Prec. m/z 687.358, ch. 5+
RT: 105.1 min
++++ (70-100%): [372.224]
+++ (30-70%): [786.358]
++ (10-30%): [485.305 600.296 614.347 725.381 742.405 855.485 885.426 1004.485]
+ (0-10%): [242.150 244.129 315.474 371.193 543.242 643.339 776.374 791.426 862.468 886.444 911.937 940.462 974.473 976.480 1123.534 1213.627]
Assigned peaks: y3 372.224 | y4 485.305 | y5 614.347 | y6 742.405 | y7 855.485 | y11 1213.627 | y16++ 862.468 | b2 244.129 | b6 600.296 | b8 786.358 | b9 885.426 | b17++ 911.937 | b18++ 940.462 | b19++ 1004.485 | y6-NH3 725.381 | internal-QL 242.150 | internal-IQE 371.193
ID: KDPSTAADVFSLPHDQLGQLVDSGVIQEIPQK - highly likely
Modifications: none; Monoisotopic mass: 3431.7573 Da; Intensity explained: 85%; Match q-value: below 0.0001; Protein match: Maltose/maltodextrin ABC transporter, sugar-binding protein MalX (malX, Q8DT28); Protein positions: 82-113; Order taken from the database: K1-D2, P3-A6, A7-D8, F10-Q16, L20-V21, D22-V25, P30-K32

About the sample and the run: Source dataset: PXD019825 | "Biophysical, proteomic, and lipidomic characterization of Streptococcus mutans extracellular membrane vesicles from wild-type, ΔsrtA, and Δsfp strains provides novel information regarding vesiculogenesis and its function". Biological source: Streptococcus mutans serotype C. The sample: material: cytoplasmic membrane; medium: Terleckyj defined medium; genotype: sfp deletion. Enzyme used for proteolysis: trypsin. The instrument in this experiment was Q Exactive HF.